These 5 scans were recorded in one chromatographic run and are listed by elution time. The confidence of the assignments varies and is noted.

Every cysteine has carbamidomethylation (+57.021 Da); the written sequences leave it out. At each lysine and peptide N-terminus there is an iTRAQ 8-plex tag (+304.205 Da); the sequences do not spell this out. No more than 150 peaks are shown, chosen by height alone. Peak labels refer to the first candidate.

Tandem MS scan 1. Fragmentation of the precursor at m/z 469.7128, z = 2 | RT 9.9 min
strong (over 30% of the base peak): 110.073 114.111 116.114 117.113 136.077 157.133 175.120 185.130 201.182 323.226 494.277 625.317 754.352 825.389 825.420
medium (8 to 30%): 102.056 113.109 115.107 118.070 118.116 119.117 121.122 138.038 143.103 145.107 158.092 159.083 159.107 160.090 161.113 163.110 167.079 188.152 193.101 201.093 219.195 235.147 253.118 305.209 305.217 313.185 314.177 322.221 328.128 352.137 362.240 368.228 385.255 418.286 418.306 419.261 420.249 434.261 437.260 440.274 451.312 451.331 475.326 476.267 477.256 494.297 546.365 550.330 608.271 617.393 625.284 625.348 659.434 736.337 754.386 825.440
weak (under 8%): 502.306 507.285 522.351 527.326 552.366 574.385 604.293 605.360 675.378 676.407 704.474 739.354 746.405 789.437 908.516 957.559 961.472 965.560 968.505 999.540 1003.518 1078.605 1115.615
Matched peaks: none
Call: no confident match

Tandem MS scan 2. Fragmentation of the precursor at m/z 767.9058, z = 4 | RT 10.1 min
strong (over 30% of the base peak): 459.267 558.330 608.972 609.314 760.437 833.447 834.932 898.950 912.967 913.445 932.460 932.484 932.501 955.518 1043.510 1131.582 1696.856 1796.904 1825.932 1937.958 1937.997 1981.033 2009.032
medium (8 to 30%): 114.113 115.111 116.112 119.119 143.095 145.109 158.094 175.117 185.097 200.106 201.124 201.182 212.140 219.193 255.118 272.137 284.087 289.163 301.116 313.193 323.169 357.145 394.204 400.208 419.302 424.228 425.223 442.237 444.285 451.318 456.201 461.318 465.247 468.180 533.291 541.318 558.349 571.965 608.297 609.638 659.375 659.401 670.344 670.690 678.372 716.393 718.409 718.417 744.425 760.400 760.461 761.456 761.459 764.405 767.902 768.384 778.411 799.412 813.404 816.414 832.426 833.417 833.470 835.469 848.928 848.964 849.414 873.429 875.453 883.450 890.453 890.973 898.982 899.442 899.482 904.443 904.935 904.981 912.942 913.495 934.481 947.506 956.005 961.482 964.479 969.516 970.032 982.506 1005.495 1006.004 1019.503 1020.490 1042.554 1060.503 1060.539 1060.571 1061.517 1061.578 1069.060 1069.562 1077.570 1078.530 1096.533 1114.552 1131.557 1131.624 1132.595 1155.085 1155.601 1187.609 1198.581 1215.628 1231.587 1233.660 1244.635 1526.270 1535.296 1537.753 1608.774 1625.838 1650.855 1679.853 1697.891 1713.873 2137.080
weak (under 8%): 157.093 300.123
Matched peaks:
- 114.113: tag reporter
- 115.111: tag reporter
- 116.112: tag reporter
- 119.119: tag reporter
- 158.094: y1-NH3
- 175.117: y1
- 201.124: internal-TV
- 272.137: y2-NH3
- 289.163: y2
- 301.116: internal-QGD
- 323.169: internal-PPQ
- 442.237: y4-NH3
- 459.267: y4
- 461.318: b1
- 465.247: internal-PPQAA
- 541.318: y5-NH3
- 558.330: y5
- 608.297: b8-NH3++
- 608.972: b14+++
- 659.375: y6
- 670.344: b16+++
- 718.417: b3
- 760.437: y7
- 767.902: precursor++++
- 813.404: b12++
- 816.414: b4-NH3
- 833.447: b4
- 848.928: b13++
- 873.429: b5-NH3
- 875.453: y8
- 890.453: b5
- 904.443: b14-NH3++
- 912.967: b14++
- 932.484: y9
- 969.516: b15++
- 1019.503: b6
- 1043.510: y10-NH3
- 1060.539: y10
- 1069.060: b17++
- 1069.562: b17++ iso1
- 1114.552: y11-NH3
- 1131.582: y11
- 1155.085: b19++
- 1231.587: y24-H2O++
- 1244.635: y12
- 1537.753: b11-NH3
- 1608.774: b12-NH3
- 1625.838: b12
- 1679.853: b13-NH3
- 1696.856: b13
- 1937.997: b15
- 2009.032: b16
- 2137.080: b17
Call: RQEDGEGRPPQAAQLAQGDTTVGINR
Confidence: very strong
Cleavages seen: 18 of 25
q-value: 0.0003
Residues whose order the peaks leave open: Q2-E3, G7-A12, G23-I24

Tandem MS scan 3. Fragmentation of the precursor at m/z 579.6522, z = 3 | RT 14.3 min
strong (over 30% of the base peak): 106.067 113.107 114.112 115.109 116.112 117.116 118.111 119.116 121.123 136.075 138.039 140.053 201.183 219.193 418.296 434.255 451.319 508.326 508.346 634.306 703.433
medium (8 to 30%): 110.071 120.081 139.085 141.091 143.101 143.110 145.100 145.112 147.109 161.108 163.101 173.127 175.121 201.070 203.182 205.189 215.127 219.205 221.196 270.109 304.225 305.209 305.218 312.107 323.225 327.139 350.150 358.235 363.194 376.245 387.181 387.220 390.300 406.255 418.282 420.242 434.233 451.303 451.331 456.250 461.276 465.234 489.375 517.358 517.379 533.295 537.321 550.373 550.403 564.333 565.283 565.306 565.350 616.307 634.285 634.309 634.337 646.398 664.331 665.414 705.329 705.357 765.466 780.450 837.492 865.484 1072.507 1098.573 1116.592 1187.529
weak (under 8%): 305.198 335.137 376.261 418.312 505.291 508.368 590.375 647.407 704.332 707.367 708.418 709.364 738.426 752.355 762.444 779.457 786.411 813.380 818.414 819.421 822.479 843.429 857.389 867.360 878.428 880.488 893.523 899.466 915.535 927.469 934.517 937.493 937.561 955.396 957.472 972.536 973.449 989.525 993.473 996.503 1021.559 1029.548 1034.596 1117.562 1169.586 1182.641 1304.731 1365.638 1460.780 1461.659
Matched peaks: none
Call: no confident match

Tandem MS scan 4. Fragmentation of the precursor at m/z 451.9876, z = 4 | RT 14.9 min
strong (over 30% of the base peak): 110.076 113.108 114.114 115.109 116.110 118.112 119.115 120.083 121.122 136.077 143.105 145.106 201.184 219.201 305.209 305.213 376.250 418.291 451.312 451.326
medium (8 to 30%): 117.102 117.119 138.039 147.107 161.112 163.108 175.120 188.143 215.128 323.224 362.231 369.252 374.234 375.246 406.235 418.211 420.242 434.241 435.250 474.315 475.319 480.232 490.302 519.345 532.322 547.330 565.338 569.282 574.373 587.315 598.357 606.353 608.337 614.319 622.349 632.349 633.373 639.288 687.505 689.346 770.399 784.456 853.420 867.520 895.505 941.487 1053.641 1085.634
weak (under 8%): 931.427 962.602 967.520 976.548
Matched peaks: none
Call: no peptide assigned

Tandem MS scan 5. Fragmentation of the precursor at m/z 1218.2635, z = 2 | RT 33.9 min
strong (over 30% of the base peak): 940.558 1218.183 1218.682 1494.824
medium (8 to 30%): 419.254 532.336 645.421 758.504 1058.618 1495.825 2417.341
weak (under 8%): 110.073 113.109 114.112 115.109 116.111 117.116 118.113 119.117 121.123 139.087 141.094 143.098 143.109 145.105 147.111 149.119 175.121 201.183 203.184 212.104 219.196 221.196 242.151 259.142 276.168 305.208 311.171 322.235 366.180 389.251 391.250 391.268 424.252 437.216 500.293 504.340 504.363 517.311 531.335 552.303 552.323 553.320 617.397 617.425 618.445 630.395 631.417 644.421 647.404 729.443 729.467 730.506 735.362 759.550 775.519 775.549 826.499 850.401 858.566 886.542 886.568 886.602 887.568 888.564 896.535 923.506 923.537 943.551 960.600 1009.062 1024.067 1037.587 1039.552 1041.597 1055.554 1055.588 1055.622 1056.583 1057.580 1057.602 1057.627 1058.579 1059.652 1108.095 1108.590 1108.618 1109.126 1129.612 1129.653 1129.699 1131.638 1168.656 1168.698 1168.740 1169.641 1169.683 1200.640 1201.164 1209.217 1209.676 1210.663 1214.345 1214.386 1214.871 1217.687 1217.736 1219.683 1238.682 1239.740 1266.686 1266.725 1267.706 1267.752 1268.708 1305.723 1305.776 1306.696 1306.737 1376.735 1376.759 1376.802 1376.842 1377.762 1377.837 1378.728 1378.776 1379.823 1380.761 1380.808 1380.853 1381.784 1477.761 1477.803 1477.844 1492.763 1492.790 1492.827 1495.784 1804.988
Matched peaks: none
Call: unknown

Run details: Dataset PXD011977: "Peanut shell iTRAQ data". The sample was sourced from Arachis hypogaea. The sample: run type: fraction series; material: shell; extract: high-pH reversed-phase peptide fraction; itraq channels: mixed treatment conditions. Peptides were produced with trypsin as the protease. Analysis was carried out on TripleTOF 5600.